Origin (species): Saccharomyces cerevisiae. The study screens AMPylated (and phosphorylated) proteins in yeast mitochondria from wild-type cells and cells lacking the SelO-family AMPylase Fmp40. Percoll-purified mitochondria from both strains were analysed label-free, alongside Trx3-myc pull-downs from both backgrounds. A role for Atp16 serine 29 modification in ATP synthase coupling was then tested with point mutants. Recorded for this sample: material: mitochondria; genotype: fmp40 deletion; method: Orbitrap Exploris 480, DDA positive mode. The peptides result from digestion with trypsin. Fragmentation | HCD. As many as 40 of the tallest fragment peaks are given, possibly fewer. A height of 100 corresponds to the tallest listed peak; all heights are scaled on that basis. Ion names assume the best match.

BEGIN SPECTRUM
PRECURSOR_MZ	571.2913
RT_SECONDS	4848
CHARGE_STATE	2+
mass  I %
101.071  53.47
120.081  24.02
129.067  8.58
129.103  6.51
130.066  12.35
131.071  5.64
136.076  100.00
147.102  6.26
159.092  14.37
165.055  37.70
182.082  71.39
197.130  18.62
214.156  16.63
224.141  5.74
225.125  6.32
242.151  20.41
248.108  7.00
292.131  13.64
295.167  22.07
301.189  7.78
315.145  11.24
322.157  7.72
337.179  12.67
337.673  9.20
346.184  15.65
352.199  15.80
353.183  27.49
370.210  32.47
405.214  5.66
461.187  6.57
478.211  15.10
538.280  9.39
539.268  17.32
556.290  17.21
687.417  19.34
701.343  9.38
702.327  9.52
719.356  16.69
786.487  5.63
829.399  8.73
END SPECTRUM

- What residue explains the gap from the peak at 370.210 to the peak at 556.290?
  A difference of 186.080 is observed; it matches tryptophan (W), residue mass 186.079.

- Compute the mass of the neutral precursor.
  The expression (m/z − 1.00728) × 2 evaluates to 1140.568 Da.

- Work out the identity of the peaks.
  101.071 [a1] | 136.076 [imm Y] | 159.092 [imm W] | 182.082 [y1] | 214.156 [a2] | 224.141 [b2-H2O] | 225.125 [b2-NH3] | 242.151 [b2] | 292.131 [int YQ] | 295.167 [y2] | 315.145 [int QW] | 352.199 [b3-H2O] | 353.183 [b3-NH3] | 370.210 [b3] | 405.214 [y3-H2O] | 478.211 [int QWY] | 538.280 [b4-H2O] | 539.268 [b4-NH3] | 556.290 [b4] | 701.343 [b5-H2O] | 702.327 [b5-NH3] | 719.356 [b5] | 829.399 [b6-H2O]

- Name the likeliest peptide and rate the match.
  QIQWYQLY
Estimated probability: 99%

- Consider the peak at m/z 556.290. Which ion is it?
  m/z 556.290 is assigned as b4, that is, the first 4 residues (QIQW), charge 1+.